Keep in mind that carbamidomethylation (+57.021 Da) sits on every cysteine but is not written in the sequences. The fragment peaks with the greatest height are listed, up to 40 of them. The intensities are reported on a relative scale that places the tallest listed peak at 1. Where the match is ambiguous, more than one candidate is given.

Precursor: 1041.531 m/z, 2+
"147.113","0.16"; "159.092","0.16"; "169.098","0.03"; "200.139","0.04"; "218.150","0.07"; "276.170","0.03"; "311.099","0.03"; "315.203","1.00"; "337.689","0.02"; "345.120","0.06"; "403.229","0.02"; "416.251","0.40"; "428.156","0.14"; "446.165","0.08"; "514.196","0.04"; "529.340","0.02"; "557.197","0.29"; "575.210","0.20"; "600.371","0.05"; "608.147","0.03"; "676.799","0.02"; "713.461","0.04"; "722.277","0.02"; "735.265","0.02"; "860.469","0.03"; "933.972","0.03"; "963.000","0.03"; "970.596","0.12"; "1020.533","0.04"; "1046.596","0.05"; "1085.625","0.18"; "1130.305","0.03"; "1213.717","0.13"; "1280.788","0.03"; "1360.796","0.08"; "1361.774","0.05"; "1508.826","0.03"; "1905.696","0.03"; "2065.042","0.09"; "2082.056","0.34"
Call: (+43.01)-DWTEFFKDGTVLALTPAK
Certainty: 0.90
Matched intensity: 87%; Bond coverage: 14 of 17; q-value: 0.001; Order not shown by the fragments: D1-W2, G9-V11
Interpreted peaks: 147.113: y1 | 159.092: imm(W) | 169.098: internal PA | 200.139: y2-18 | 218.150: y2 | 276.170: internal FK | 315.203: y3 | 345.120: b2 | 416.251: y4 | 428.156: b3-18 | 446.165: b3 | 529.340: y5 | 557.197: b4-18 | 575.210: b4 | 600.371: y6 | 676.799: b11-17^2+ | 713.461: y7 | 722.277: b5 | 860.469: y16-18^2+ | 970.596: y10 | 1085.625: y11 | 1213.717: y12 | 1360.796: y13 | 2082.056: precursor

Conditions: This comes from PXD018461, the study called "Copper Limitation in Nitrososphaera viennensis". Organism of origin: Nitrososphaera viennensis EN76. Conditions of this sample: strain: EN76; material: cells; treatment: copper limitation (TETA chelator); time: 13 days; extract: TRIzol protein extract. The protease here was trypsin. Instrument | Q Exactive Plus. Charge deconvolution was applied to those fragments whose charge was readable.